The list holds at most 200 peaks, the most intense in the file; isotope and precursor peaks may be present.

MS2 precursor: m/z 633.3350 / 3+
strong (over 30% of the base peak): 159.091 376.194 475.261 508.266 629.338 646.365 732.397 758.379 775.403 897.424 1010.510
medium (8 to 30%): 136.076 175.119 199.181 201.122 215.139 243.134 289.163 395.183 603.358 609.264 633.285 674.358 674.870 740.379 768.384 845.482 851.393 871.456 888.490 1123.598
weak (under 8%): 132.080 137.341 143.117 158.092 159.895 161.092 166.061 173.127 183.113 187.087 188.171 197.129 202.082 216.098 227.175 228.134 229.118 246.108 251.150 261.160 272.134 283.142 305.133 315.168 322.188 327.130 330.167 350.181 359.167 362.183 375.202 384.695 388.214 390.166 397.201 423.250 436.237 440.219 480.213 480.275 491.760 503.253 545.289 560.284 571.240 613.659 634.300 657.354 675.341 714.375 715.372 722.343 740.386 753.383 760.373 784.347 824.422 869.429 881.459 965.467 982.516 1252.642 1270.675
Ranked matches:
1. WAHLPYELLEK[Carbamyl]VSNR - fairly high
PTMs: carbamylation on K11
Formula: C87H132N24O24
Matched intensity: 73%
Organism: Pseudomonas aeruginosa
Neutral mass: 1896.983 Da
Assignments:
175.12 y1
289.16 y2
376.19 y3
475.26 y4
646.37 y5
775.40 y6
888.49 y7
395.18 b3
508.27 b4
768.38 b6
384.70 b6(2+)
897.42 b7
1010.51 b8
1123.60 b9
1252.64 b10
158.09 y1-NH3
272.13 y2-NH3
359.17 y3-NH3
629.34 y5-NH3
315.17 y5-NH3(2+)
758.38 y6-NH3
871.46 y7-NH3
436.24 y7-NH3(2+)
753.38 b12-NH3(2+)
480.28 a4
740.39 a6
869.43 a7
982.52 a8
199.18 int(LL-CO)
202.08 int(SN)
215.14 int(EL-CO)
227.18 int(LL)
243.13 int(EL)
251.15 int(HL)
322.19 int(AHL)
390.17 int(PYE)
503.25 int(LPYE)
136.08 imm(Y)
159.09 imm(W)

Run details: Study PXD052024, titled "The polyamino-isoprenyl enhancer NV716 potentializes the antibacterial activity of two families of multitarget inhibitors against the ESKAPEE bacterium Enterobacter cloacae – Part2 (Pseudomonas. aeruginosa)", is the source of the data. The sample derives from Pseudomonas aeruginosa BWHPSA046. Protease: trypsin. Acquisition was done on Q Exactive Plus. Peaks come from MaxQuant's processed lists, in which most multiply charged fragments are given as 1+.